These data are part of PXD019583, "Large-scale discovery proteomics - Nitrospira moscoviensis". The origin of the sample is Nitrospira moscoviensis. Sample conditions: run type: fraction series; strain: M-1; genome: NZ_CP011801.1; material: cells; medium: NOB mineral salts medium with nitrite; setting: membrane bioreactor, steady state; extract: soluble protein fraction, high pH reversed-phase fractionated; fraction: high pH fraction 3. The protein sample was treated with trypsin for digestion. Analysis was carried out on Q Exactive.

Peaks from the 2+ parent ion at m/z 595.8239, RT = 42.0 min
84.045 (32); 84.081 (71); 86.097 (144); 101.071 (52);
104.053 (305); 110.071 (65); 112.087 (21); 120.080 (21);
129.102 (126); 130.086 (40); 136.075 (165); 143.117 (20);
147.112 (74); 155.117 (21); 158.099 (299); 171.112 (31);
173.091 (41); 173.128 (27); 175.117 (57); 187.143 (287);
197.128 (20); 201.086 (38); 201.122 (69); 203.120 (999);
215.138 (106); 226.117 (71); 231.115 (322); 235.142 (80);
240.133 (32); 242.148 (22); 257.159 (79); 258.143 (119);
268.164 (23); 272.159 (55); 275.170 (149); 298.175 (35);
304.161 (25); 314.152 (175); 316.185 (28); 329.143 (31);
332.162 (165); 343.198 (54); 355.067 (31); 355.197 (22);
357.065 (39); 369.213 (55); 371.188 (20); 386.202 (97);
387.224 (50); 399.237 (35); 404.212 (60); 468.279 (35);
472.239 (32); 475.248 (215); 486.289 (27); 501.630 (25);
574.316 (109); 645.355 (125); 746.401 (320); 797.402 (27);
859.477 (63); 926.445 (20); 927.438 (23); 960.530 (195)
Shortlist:
1. MVTITAVAEQK (very strong)
Mods: none
Monoisotopic mass: 1189.6377 Da
Mass error: -3.7 ppm
Backbone bonds with an ion: 9 of 10
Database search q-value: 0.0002
From protein: Iron-sulfur cluster insertion protein ErpA 2 (erpA, A0A0K2GHP6)
Observed mass: 1189.633 Da
Order taken from the database: M1-V2
Peak labels: 147.11 = y_1; 275.17 = y_2; 404.21 = y_3; 475.25 = y_4; 574.32 = y_5; 645.36 = y_6; 746.40 = y_7; 859.48 = y_8; 960.53 = y_9; 231.12 = b_2; 332.16 = b_3; 129.10 = y_1-H2O; 130.09 = y_1-NH3; 257.16 = y_2-H2O; 258.14 = y_2-NH3; 386.20 = y_3-H2O; 314.15 = b_3-H2O; 203.12 = a_2; 143.12 = AV-CO internal; 171.11 = AV internal; 173.09 = TA internal; 173.13 = VT-CO internal; 187.14 = TI-CO internal; 197.13 = TI-H2O internal; 201.09 = AE internal; 201.12 = VT internal; 215.14 = TI internal; 242.15 = AVA internal; 272.16 = TAV internal; 298.18 = TIT-H2O internal; 316.19 = TIT internal; 329.14 = AEQ internal; 343.20 = TAVA internal; 371.19 = AVAE internal; 387.22 = TITA internal; 84.05 = imm E-H2O; 84.08 = imm K-NH3; 86.10 = imm L/I; 101.07 = imm Q; 104.05 = imm M